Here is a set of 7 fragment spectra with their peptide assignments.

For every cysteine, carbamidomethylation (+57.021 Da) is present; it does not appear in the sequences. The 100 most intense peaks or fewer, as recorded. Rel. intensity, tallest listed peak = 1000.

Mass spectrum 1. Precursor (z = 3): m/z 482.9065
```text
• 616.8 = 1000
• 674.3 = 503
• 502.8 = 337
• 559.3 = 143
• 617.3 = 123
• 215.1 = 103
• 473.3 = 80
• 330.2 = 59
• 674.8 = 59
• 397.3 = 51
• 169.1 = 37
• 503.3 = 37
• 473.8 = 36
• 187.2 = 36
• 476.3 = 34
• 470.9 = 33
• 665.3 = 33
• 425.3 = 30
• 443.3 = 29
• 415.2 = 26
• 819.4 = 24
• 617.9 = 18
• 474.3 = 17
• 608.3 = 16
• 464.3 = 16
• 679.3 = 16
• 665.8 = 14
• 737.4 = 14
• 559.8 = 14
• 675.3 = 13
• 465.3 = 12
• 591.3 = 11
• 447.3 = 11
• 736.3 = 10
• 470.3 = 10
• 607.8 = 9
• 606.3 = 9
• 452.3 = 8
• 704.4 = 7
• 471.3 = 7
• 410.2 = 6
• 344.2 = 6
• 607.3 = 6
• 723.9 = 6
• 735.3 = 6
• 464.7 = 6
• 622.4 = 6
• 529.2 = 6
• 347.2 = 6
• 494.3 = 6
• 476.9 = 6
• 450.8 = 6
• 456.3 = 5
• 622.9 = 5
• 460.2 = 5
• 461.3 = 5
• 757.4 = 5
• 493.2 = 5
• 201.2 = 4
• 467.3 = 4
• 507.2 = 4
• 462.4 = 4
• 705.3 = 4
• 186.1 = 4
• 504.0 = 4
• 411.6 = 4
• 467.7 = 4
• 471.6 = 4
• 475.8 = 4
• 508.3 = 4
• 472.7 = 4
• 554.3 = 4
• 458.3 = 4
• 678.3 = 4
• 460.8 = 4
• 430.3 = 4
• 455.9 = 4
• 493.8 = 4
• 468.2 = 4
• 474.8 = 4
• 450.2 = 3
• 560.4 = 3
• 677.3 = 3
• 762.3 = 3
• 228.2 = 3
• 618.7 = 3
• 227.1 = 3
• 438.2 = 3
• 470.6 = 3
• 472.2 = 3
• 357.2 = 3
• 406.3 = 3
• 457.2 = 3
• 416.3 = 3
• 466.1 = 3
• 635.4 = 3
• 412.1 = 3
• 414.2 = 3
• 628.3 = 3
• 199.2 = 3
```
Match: VDDLGKGGNDESLK
How sure: high
What each peak is: y4 476.3, y8 819.4, y10++ +GK 502.8, y11++ +L 559.3, y12++ +D 616.8, y13++ +D 674.3, b2 +VD 215.1, b3 +D 330.2, b4 +L 443.3, y13-H2O++ 665.3, b4-H2O 425.3, a2 187.2, a4 415.2

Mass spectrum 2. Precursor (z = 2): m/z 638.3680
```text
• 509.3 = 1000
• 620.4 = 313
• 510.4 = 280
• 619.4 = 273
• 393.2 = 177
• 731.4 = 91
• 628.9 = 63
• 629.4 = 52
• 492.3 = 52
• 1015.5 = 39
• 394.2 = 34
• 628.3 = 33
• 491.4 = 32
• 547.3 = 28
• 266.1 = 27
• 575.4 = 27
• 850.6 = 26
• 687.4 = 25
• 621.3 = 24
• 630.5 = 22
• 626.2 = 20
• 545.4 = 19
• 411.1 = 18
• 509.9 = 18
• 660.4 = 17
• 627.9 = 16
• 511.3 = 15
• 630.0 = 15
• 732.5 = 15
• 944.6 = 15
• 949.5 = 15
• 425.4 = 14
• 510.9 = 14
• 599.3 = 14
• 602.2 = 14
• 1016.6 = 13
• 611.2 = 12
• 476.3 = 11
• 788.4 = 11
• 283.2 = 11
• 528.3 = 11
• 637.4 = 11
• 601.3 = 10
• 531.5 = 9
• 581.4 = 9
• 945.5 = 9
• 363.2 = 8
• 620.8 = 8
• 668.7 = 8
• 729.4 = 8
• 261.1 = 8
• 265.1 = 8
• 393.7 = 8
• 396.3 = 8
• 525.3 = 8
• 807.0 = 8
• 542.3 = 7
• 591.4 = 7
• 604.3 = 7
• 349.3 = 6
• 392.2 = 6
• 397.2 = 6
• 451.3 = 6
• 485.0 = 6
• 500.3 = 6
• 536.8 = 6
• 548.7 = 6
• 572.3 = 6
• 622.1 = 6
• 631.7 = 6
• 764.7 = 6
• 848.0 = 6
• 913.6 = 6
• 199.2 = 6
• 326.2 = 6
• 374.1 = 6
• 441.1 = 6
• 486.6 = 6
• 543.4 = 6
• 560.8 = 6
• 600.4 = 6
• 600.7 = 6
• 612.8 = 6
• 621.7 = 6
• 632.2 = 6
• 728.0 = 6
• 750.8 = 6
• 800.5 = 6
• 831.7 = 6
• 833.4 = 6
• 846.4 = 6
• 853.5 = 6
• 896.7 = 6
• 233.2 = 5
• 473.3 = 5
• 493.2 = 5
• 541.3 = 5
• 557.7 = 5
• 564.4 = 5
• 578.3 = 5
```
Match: FLANVALALSEK
How sure: fairly high
What each peak is: y5 547.3, y7 +AL 731.4, y10 +ANV 1015.5, p-H2O++ 629.4, y7 isotope 732.5, y10 isotope 1016.6

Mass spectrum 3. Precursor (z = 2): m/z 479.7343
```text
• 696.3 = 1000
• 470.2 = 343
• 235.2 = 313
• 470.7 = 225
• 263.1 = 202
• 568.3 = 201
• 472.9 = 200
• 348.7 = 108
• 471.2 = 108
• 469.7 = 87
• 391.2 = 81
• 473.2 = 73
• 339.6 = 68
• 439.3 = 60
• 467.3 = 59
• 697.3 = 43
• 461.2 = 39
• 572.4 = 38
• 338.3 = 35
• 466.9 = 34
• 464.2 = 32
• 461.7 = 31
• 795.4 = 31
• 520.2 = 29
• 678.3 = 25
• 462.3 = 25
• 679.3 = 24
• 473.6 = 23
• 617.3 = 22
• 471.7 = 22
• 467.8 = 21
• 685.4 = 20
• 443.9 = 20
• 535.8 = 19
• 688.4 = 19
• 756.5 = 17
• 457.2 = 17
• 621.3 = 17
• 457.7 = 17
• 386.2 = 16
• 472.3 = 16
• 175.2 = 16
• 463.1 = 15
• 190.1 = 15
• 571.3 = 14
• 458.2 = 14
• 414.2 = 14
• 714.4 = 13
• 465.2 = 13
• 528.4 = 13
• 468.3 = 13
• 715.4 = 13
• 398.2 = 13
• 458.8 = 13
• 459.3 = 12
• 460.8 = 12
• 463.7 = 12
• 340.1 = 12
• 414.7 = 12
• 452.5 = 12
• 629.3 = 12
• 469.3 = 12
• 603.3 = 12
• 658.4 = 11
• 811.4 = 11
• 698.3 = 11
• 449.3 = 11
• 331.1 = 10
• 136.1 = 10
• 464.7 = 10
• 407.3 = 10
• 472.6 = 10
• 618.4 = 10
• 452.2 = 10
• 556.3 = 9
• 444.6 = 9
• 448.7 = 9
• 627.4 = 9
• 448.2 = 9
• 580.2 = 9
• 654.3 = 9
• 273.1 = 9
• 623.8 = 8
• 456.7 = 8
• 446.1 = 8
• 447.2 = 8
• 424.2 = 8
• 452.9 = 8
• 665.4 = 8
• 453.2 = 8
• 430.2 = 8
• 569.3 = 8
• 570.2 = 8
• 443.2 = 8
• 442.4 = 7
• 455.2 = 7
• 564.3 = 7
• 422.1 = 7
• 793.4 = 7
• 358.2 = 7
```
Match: YVQETYR
How sure: high
What each peak is: y2 +YR 338.3, y3 +T 439.3, y4 +E 568.3, y5 +Q 696.3, y5++ 348.7, y6 +V 795.4, b2 +YV 263.1, b3 +Q 391.2, b4 +E 520.2, y5-H2O 678.3, a2 235.2, p-H2O++ 470.7, y4 isotope 569.3, y5 isotope 697.3

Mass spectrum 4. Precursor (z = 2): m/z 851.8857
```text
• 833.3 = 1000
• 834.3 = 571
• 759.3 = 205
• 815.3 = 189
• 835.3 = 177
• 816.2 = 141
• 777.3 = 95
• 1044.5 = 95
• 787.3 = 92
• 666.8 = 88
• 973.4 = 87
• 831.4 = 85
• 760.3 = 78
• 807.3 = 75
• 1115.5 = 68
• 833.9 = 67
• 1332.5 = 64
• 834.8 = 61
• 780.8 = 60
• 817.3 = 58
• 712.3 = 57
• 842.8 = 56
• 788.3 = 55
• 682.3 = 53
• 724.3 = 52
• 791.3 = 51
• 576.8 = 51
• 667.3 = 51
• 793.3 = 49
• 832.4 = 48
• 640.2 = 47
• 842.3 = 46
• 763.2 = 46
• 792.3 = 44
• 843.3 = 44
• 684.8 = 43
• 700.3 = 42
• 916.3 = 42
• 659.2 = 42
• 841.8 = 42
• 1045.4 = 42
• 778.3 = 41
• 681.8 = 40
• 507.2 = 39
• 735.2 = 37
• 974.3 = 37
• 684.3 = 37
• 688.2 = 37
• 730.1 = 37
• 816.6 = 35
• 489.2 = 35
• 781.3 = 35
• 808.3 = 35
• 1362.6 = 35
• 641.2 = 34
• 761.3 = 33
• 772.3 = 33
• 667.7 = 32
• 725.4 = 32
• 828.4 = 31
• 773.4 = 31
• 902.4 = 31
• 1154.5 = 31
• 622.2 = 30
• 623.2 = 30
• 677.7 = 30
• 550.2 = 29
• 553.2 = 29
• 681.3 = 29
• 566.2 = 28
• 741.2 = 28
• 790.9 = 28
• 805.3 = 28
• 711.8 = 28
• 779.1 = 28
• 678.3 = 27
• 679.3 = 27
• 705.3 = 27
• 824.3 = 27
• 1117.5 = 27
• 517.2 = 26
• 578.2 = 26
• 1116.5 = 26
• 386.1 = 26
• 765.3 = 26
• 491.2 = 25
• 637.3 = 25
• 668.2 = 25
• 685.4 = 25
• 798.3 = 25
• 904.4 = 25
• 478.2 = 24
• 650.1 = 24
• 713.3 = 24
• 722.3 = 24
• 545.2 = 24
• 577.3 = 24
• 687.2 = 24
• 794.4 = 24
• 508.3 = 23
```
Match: AALDGCAAADSFDYKK
How sure: high
What each peak is: y4 553.2, y5 +F 700.3, y6 +S 787.3, y7 +D 902.4, y8 +A 973.4, y9 +A 1044.5, y10 +A 1115.5, y12 +GC 1332.5, y12++ 666.8, b7 659.2, b10 +AAD 916.3, y5-H2O 682.3, b8-H2O 712.3, b8-H2O isotope 713.3, y6 isotope 788.3, y8 isotope 974.3, y9 isotope 1045.4, y10 isotope 1116.5

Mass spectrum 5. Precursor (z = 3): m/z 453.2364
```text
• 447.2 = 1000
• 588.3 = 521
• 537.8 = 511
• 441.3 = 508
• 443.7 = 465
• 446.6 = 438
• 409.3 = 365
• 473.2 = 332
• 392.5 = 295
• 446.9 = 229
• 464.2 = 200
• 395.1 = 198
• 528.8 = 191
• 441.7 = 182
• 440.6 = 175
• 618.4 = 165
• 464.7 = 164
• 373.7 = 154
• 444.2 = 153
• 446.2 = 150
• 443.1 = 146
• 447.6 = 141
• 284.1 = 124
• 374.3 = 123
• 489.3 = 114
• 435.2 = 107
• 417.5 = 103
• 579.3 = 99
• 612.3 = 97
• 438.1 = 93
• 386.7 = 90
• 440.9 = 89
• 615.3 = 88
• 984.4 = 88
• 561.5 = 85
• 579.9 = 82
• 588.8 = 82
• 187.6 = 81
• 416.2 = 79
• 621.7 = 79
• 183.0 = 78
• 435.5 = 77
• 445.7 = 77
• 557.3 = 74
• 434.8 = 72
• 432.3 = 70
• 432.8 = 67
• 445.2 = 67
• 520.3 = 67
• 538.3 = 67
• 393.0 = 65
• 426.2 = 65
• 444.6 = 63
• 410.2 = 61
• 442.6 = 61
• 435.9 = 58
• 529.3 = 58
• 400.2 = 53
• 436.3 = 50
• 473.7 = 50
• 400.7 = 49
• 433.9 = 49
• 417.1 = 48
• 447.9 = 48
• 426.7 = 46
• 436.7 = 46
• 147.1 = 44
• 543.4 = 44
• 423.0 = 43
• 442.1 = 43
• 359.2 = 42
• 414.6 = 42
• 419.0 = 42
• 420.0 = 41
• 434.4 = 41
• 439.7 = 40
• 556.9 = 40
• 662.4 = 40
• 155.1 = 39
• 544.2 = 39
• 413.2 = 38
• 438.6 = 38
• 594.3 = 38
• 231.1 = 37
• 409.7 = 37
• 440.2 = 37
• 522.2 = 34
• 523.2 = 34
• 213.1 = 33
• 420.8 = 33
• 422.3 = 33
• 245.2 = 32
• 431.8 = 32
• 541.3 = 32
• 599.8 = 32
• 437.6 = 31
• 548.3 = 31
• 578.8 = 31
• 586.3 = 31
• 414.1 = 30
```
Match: (-17.03)-QATEQAKEDVKK
How sure: high
What each peak is: y1 +K 147.1, y3 +VK 374.3, y3++ 187.6, y4 +D 489.3, y5 +E 618.4, y6++ +K 373.7, y7++ +A 409.3, y8++ +Q 473.2, y9++ +E 537.8, y10++ +T 588.3, b2 +(-17.03)-QA 183.0, b3 +T 284.1, b4 +E 413.2, b5 +Q 541.3, b6 +A 612.3, b8++ +KE 435.2, b9 +D 984.4, y10-H2O++ 579.3, b4-H2O 395.1, a2 155.1, p-H2O+++ 447.2

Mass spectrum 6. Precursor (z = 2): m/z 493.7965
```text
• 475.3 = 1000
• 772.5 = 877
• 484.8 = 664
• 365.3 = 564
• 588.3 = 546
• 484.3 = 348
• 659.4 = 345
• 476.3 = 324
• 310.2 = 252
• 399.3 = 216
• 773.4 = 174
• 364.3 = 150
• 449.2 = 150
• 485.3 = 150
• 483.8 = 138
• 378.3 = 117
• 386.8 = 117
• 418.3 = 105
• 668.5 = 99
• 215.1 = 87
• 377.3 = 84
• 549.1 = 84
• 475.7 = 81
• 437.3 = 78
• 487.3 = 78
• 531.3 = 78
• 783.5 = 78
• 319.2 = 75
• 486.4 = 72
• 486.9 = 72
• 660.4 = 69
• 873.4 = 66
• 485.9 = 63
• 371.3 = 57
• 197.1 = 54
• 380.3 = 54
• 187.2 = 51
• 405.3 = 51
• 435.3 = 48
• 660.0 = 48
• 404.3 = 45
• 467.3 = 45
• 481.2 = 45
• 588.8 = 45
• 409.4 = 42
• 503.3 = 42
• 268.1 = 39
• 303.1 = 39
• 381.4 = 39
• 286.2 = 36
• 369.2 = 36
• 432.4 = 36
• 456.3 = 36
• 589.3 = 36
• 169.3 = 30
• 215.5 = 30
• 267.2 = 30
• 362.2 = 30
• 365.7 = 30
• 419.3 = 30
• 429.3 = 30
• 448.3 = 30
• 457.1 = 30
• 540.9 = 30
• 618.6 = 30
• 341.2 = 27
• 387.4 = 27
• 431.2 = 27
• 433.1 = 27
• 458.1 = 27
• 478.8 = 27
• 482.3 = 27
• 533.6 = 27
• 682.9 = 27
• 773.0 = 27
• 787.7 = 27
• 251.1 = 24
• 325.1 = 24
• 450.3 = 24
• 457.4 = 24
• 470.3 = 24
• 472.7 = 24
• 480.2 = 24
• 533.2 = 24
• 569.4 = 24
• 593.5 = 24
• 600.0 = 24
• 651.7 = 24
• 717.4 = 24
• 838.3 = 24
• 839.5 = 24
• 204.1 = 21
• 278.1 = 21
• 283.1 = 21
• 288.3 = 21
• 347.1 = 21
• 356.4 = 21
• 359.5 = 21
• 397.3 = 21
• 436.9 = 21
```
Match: LTLAGLVDGK
How sure: high
What each peak is: y2 +GK 204.1, y3 +D 319.2, y4 +V 418.3, y5 +L 531.3, y6 +G 588.3, y7 +A 659.4, y8 +L 772.5, y8++ 386.8, b2 +LT 215.1, b4 +LA 399.3, b5 +G 456.3, b6 +L 569.4, b7 +V 668.5, b8 +D 783.5, b3-H2O 310.2, a4 371.3, p-H2O++ 484.8, y4 isotope 419.3

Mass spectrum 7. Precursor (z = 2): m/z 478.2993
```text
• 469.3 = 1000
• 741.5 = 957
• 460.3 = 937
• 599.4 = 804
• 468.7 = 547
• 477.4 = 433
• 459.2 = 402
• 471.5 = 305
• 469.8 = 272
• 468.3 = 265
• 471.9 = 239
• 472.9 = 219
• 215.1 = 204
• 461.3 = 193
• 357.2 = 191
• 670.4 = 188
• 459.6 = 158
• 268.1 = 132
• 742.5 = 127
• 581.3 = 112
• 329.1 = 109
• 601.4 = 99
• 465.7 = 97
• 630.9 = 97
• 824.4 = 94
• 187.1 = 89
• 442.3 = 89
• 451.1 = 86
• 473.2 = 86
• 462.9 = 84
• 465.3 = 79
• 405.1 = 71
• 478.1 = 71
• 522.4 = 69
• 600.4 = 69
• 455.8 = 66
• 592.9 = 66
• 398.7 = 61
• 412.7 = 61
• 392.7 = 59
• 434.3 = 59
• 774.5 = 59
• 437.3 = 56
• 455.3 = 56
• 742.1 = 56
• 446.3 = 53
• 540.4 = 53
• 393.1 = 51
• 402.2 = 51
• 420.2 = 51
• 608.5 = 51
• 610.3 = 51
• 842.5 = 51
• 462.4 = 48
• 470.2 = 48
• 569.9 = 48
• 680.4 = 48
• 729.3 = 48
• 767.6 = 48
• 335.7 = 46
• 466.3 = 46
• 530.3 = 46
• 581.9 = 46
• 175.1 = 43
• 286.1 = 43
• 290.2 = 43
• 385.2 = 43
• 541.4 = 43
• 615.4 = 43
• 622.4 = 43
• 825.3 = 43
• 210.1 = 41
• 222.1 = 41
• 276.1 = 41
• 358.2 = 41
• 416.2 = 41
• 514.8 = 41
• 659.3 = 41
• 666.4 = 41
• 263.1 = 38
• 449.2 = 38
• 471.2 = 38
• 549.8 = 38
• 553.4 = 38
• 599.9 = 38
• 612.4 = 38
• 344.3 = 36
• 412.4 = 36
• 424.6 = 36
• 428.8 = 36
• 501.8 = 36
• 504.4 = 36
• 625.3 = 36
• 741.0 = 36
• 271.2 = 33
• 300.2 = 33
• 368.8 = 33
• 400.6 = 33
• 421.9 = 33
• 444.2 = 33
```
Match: LTAAPLLTR
How sure: fairly high
What each peak is: y1 +R 175.1, y2 +T 276.1, y5 +PLL 599.4, y6 +A 670.4, y7 +A 741.5, y8 +T 842.5, b2 +LT 215.1, b3 +A 286.1, b4 +A 357.2, b7 +PLL 680.4, b3-H2O 268.1, a2 187.1, p-H2O++ 469.3, b4 isotope 358.2

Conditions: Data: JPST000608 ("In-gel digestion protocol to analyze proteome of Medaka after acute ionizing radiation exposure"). Adult wild-type Medaka were either sham-exposed or acutely exposed to 0.5 Gy of caesium-137 gamma radiation, then dissected 24 h later into carcasses, organs and intestines. Tissue proteomes were compared by SDS-PAGE lane fractionation, in-gel tryptic digestion and LC-MS/MS to find radiation-responsive proteins. The peptides come from proteins digested with trypsin. MS2 resolution: low (0.5 m/z tolerance).